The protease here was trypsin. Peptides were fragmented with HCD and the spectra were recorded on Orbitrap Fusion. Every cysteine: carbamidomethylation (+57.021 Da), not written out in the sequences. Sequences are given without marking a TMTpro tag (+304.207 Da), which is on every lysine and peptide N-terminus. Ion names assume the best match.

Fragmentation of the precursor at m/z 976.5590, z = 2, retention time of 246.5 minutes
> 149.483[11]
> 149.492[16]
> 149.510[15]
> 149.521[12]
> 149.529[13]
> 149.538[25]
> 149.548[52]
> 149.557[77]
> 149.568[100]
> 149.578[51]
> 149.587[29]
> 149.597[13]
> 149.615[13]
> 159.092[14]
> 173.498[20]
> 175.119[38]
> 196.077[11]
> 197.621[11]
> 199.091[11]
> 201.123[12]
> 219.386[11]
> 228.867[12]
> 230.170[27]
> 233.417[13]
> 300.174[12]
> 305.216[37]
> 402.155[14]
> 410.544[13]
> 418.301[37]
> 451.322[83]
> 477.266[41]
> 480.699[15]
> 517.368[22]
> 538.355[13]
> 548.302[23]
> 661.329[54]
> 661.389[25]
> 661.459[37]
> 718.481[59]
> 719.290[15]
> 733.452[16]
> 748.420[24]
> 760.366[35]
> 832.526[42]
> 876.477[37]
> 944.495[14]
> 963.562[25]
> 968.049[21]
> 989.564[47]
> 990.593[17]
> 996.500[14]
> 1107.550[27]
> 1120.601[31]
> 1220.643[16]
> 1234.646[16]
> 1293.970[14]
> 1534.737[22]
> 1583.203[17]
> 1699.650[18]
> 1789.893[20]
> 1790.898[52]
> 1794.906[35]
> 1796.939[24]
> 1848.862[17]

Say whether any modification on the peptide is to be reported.
Negative.

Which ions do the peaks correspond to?
y(1) (451.322), y(3) (661.459), y(4) (718.481), y(5) (832.526), y(6) (963.562), b(2) (477.266), b(3) (548.302), b(4) (661.389), b(5) (748.420), b(6) (876.477), b(7) (989.564), b(8) (1120.601), b(9) (1234.646), p-NH3++ (968.049), whole tag (305.216)

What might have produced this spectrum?
GDALSQLMNGPIK
Match confidence: 0.99

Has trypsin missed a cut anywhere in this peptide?
Missed cleavages: none.

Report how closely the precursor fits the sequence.
-1.2 ppm, based on a calculated m/z of 976.5602.

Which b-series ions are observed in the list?
b2, b3, b4, b5, b6, b7, b8 and b9.

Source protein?
Retinoid-inducible serine carboxypeptidase (Scpep1, Q920A5), residues 306 to 318.